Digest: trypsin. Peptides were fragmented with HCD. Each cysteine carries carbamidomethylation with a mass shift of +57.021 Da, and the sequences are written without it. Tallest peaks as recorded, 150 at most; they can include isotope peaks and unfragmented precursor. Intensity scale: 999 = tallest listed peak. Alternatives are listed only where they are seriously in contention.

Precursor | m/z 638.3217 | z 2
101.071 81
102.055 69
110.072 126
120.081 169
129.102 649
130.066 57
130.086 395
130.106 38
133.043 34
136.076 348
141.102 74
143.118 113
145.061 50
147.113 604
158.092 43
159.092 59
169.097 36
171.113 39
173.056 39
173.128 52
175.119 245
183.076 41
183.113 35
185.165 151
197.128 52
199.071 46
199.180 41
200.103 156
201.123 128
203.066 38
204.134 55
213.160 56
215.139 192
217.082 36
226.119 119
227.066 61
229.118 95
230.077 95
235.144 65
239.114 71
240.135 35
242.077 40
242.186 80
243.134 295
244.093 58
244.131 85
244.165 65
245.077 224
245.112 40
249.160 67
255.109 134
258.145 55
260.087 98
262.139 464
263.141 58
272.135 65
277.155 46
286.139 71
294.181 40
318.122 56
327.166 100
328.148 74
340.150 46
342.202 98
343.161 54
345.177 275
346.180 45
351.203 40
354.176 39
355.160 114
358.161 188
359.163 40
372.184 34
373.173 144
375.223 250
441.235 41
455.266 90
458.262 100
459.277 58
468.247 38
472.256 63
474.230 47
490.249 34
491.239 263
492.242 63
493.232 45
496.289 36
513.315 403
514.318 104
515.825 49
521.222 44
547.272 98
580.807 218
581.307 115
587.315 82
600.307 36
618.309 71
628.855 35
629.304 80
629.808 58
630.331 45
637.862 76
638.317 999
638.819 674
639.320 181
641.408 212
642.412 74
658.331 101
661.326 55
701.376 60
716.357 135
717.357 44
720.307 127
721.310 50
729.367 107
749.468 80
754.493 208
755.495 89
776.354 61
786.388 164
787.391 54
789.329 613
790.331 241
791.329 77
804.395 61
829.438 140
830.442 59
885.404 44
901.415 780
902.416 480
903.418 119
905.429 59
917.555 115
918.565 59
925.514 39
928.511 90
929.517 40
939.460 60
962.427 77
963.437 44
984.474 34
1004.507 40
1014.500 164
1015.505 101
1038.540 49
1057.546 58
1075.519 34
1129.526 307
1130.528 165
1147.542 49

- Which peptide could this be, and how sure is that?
  DRVTWAGDLDK
Certainty: fairly confident, 95%
Alternatives: none

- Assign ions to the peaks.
  129.102: y1-H2O; 130.086: y1-NH3; 130.106: y1-H2O isotope; 147.113: y1; 159.092: Imm-W; 244.093: AGD internal; 244.131: y2-H2O; 245.112: y2-NH3; 255.109: b2-NH3; 262.139: y2; 263.141: y2 isotope; 272.135: b2; 286.139: GDL internal; 354.176: b3-NH3; 375.223: y3; 472.256: b4; 490.249: y4; 547.272: y5; 580.807: y10²⁺; 581.307: y10²⁺ isotope; 618.309: y6; 630.331: a5; 638.317: p²⁺; 638.819: p²⁺ isotope; 639.320: p²⁺ 2nd isotope; 658.331: b5; 701.376: a6; 729.367: b6; 786.388: b7; 787.391: b7 isotope; 804.395: y7; 901.415: b8; 902.416: b8 isotope; 903.418: b8 2nd isotope; 905.429: y8; 1004.507: y9; 1014.500: b9; 1015.505: b9 isotope; 1129.526: b10; 1130.528: b10 isotope

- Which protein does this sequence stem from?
  Myelin protein zero-like protein 1 (Mpzl1, Q3TEW6, Mus musculus), residues 105 to 115.

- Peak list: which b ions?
  b2, b4, b5, b6, b7, b8, b9 and b10.

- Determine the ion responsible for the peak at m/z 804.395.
  m/z 804.395: y7, the last 7 residues (WAGDLDK), charge 1+.

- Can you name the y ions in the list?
  y1, y2, y3, y4, y5, y6, y7, y8, y9 and y10.